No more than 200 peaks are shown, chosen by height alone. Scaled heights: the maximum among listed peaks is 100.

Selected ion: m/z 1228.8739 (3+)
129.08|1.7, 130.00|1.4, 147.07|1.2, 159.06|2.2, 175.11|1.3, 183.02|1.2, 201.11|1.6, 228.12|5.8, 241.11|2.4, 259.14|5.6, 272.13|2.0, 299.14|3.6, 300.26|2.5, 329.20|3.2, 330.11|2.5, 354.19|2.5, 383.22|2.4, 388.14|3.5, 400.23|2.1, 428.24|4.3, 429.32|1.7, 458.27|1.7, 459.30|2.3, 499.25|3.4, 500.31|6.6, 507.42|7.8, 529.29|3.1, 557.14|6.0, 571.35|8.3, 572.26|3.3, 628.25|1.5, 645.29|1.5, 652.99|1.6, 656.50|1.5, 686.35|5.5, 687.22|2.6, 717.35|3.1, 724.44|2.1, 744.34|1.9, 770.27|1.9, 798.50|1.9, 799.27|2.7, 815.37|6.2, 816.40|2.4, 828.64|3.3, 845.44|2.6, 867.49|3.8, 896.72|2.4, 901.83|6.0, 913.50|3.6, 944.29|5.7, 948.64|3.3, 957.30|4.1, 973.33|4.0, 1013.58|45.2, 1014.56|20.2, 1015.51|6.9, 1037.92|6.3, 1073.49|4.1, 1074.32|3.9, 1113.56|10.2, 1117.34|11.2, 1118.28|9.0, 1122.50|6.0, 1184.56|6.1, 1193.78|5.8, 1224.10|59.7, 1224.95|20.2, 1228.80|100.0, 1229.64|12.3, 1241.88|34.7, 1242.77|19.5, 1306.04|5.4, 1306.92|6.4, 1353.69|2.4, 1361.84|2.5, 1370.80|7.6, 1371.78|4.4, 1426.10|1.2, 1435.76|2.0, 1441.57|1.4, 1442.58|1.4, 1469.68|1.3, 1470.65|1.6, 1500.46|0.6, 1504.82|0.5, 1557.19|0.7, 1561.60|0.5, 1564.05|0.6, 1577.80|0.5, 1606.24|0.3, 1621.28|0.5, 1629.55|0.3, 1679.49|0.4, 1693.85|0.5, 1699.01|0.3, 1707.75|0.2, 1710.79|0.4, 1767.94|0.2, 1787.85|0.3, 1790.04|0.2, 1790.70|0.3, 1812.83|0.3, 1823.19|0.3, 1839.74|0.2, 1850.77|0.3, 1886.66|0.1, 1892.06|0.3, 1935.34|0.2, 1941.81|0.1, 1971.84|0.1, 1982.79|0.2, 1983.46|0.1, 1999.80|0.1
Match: GAVAEEEEEEEPAAGEDEELEEEAVPTEDAPQ[Deamidated]KK (0.40)
Measured neutral mass: 3683.600 Da
Peak labels: y(1)+ +K (147.07); y(8)++ (459.30); y(10)+ +VP (1113.56); y(11)+ +A (1184.56); y(13)+ +EE (1442.58); y(20)++ (1122.50); y(22)++ +AA (1193.78); y(24)++ +EP (1306.92); y(25)++ +E (1370.80); y(26)++ +E (1435.76); b(3)+ +GAV (228.12); b(4)+ +A (299.14); b(5)+ +E (428.24); b(7)+ +EE (686.35); b(8)+ +E (815.37); b(9)+ +E (944.29); b(10)+ +E (1073.49); b(14)+ (1441.57); y(7)-NH3+ (799.27); b(27)-H2O++ (1426.10); a(5)+ (400.23); a(6)+ (529.29); a(15)+ (1470.65); y(23)++ or b(23)-H2O++ (1241.88); b(5)+ iso1 (429.32)

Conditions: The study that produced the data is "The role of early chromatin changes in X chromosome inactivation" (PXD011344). Sample: Mus musculus. The sample: strain: TX1072 female embryonic stem cell line or derived clone; material: embryonic stem cell nuclear extract; extract: anti-FLAG immunoprecipitation, on-bead digest. enzyme=trypsin. Mass spectrometer Orbitrap Fusion, fragmentation HCD. MS2 resolution: low (0.5 m/z tolerance).